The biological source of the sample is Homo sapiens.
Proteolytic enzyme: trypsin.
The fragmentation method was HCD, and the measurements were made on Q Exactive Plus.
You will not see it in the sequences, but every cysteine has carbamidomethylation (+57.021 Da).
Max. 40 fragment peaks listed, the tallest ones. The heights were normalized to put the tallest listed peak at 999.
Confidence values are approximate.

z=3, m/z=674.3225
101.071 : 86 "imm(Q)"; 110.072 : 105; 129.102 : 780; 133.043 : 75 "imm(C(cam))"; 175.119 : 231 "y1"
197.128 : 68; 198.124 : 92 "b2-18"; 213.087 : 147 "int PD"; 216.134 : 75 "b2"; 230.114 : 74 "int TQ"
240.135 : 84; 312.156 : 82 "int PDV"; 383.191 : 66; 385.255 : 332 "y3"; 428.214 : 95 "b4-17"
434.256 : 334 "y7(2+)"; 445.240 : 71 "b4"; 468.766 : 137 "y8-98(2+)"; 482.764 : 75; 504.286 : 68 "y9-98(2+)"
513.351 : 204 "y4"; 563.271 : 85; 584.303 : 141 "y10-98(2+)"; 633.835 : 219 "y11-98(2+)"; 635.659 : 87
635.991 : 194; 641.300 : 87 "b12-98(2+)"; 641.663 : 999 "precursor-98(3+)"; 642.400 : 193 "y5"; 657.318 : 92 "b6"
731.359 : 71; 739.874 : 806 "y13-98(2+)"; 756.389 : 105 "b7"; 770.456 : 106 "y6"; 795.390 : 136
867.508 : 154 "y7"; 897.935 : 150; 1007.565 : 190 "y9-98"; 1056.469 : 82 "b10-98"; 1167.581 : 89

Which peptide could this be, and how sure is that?
KSTQPDVCAS[Phospho]PQEKPLR (confident, 99%)

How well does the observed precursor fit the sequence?
Using the theoretical m/z of 674.3222, one obtains an error of +0.4 ppm.

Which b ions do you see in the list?
b2, b4, b6 and b7.

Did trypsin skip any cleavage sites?
The peptide has 1, after K1.

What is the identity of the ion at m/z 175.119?
At m/z 175.119: y1, corresponding to the last residue (R), charge 1+.